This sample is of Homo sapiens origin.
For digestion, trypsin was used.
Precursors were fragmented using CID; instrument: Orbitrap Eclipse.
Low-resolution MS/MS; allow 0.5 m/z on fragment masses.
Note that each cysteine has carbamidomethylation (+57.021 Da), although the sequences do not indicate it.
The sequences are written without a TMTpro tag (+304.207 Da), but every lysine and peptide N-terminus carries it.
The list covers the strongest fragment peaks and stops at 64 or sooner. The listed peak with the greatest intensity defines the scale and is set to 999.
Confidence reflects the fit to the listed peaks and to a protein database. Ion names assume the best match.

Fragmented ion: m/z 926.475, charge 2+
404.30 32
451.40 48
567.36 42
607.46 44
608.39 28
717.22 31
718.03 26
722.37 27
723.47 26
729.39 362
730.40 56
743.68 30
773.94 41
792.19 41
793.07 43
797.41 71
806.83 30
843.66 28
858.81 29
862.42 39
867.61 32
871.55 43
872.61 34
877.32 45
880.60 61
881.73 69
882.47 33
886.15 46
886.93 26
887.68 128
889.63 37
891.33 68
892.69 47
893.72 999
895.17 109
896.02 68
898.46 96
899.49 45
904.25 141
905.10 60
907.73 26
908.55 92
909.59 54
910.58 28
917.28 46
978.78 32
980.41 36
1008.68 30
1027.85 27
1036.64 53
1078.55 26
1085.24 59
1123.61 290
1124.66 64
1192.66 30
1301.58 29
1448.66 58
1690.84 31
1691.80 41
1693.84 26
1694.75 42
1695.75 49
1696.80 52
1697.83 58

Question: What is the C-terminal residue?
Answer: The residue is arginine (R).

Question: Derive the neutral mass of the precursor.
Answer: M = (m/z − 1.00728) × 2 = 1850.935 Da.

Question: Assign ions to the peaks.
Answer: 729.39: y6 | 1123.61: b7 | 1124.66: b7 isotope | 880.60: b5 | 1448.66: y12 | 730.40: y6 isotope | 862.42: b5-H2O | 404.30: b1 | 1192.66: a8 | 1008.68: b6 | 1301.58: y11

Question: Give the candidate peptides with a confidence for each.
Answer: VFSLEQDPEEAQR
Assignment confidence: near certain

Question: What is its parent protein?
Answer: PH domain leucine-rich repeat-containing protein phosphatase 2 (PHLPP2, Q6ZVD8), residues 917 to 929.

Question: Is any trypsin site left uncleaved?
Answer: None present.

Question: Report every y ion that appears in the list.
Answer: y6, y11 and y12.